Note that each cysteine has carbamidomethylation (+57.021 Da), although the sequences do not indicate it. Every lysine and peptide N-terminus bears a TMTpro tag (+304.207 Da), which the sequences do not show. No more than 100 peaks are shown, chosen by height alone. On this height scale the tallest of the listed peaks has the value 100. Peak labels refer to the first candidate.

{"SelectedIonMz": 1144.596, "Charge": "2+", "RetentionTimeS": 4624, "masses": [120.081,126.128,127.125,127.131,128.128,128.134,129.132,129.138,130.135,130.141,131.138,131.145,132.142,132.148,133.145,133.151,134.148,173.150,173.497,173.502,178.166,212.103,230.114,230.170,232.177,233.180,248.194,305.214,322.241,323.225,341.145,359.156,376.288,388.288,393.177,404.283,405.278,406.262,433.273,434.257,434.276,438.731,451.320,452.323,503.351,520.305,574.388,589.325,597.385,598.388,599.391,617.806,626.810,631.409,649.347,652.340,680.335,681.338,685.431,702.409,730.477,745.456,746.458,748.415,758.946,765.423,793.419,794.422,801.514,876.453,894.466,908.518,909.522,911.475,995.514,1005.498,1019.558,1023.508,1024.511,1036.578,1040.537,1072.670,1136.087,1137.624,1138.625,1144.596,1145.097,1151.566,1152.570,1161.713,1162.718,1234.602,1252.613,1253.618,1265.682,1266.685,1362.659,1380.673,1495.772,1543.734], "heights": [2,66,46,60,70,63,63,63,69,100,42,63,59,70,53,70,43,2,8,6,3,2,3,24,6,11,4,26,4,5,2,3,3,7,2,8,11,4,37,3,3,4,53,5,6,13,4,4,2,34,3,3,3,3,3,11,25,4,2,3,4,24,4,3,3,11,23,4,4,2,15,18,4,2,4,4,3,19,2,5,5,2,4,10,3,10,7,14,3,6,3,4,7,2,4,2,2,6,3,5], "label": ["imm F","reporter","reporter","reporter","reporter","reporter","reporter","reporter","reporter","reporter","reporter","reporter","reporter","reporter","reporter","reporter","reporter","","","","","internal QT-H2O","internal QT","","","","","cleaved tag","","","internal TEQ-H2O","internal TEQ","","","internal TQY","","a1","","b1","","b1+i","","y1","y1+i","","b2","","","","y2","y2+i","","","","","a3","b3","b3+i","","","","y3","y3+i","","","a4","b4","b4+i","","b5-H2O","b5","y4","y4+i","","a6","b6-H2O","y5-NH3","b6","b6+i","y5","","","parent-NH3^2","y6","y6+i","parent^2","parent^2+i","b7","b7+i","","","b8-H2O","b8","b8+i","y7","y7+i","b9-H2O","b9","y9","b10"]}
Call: QSCITEQTQYFFK [0.99]
Molecular formula: C91[13C]14H160N20[15N]4O30S
Bonds covered: 12 of 12
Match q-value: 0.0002
Organism: Rattus norvegicus
Precursor neutral mass: 2287.177 Da

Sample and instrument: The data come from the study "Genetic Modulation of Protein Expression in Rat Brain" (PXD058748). organism=Rattus norvegicus. Sample details: material: whole brain. Enzyme used for proteolysis: trypsin. Data were collected with HCD fragmentation on Orbitrap Fusion.